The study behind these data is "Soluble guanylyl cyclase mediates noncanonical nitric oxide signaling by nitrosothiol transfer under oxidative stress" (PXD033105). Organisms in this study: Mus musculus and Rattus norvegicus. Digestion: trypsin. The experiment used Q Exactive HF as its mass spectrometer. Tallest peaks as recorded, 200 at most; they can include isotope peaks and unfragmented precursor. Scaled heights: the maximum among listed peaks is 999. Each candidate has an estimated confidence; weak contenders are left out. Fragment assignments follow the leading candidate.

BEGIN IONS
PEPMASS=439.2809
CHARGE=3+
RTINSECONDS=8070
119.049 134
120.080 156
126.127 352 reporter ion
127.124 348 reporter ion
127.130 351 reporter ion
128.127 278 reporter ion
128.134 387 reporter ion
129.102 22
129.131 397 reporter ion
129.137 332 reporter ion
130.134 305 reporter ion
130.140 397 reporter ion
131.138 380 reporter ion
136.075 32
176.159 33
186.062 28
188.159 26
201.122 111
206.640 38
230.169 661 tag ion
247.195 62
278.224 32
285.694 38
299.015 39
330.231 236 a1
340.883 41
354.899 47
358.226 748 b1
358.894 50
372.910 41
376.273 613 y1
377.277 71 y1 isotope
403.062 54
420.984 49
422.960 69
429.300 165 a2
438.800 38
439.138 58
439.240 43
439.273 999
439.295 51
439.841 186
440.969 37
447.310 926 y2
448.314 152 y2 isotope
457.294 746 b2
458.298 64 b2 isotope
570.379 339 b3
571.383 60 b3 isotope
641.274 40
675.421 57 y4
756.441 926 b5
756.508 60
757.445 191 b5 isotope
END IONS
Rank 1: [+229.1629]-QVLADIAK[+229.1629]
Estimated probability: 99%
Runners-up: none close
Elemental formula: C54[13C]8H108N12[15N]2O16
Theoretical neutral mass: 1314.8277 Da
Precursor error: -5.2 ppm
Explained intensity: 78%
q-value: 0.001